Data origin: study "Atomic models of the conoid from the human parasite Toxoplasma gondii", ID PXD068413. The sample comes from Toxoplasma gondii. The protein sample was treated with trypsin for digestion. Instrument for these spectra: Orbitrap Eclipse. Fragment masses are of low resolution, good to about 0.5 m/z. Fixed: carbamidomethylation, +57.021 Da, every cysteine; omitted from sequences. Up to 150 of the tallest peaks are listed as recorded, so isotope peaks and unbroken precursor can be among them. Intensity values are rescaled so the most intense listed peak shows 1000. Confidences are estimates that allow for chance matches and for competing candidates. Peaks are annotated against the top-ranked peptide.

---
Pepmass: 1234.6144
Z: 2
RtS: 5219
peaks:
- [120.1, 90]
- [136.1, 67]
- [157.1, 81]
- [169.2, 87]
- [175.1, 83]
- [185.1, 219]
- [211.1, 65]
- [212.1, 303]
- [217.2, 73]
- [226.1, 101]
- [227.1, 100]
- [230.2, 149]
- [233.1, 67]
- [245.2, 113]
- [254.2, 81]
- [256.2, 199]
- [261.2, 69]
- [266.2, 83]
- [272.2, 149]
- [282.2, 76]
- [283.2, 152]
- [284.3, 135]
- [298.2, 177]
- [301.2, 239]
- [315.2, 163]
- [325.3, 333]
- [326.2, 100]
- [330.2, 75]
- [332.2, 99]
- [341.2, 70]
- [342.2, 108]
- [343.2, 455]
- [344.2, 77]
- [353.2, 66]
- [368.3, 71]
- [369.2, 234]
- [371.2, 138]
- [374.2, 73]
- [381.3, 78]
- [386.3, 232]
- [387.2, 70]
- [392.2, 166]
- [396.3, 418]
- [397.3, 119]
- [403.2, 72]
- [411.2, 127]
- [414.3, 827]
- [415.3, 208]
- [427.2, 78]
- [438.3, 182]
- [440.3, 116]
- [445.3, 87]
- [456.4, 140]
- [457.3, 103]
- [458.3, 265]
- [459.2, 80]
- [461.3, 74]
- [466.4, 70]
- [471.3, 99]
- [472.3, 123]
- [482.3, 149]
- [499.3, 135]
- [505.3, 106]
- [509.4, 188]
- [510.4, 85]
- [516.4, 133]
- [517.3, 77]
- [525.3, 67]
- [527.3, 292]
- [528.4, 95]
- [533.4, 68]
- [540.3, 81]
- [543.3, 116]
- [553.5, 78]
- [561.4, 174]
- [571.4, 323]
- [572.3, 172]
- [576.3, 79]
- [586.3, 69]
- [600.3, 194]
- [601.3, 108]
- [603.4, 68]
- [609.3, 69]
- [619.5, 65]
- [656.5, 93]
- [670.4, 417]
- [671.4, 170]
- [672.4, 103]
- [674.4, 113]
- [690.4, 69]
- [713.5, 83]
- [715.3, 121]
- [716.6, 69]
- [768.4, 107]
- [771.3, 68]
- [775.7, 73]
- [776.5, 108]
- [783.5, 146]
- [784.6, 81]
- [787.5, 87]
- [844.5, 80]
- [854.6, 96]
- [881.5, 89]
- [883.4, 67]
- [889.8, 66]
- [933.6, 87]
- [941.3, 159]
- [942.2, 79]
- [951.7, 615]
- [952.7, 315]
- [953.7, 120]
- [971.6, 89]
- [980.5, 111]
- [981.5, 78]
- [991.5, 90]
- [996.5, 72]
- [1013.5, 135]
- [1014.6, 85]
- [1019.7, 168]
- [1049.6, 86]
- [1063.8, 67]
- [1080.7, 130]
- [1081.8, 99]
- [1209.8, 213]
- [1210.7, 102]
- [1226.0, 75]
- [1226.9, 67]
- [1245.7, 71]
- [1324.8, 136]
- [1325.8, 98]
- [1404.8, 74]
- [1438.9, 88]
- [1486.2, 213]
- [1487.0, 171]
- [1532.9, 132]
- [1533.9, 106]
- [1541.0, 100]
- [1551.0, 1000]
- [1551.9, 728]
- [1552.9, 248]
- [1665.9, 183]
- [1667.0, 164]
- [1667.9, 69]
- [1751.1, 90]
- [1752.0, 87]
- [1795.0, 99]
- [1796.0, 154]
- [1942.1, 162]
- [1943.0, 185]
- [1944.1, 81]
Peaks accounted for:
* 120.1 = Imm-F
* 212.1 = b3-H2O
* 230.2 = b3
* 266.2 = y2-H2O
* 284.3 = y2
* 315.2 = a4
* 325.3 = b4-H2O
* 343.2 = b4
* 353.2 = y3-H2O
* 371.2 = y3
* 386.3 = a5
* 396.3 = b5-H2O
* 397.3 = b5-H2O isotope
* 414.3 = b5
* 415.3 = b5 isotope
* 440.3 = y4-H2O
* 458.3 = y4
* 459.2 = y4 isotope
* 499.3 = a6
* 509.4 = b6-H2O
* 510.4 = b6-H2O isotope
* 527.3 = b6
* 528.4 = b6 isotope
* 553.5 = y5-H2O
* 571.4 = y5
* 656.5 = b7-H2O
* 670.4 = y6
* 671.4 = y6 isotope
* 674.4 = b7
* 783.5 = y7
* 784.6 = y7 isotope
* 854.6 = y8
* 933.6 = y9-H2O
* 951.7 = y9
* 952.7 = y9 isotope
* 971.6 = y17^2
* 1080.7 = y10
* 1081.8 = y10 isotope
* 1209.8 = y11
* 1210.7 = y11 isotope
* 1324.8 = y12
* 1325.8 = y12 isotope
* 1551.0 = y14
* 1551.9 = y14 isotope
* 1665.9 = y15
* 1667.0 = y15 isotope
* 1795.0 = y16
* 1942.1 = y17
* 1943.0 = y17 isotope
Rank 1: ASALAIFEDPEDEEPAIVLSSHK, almost certain
Formula: C109H170N26O39
Theoretical neutral mass: 2467.2118 Da
Precursor error: +1.0 ppm
Explained intensity: 51%
Cleavages seen: 18 of 22
Measured neutral mass: 2467.214 Da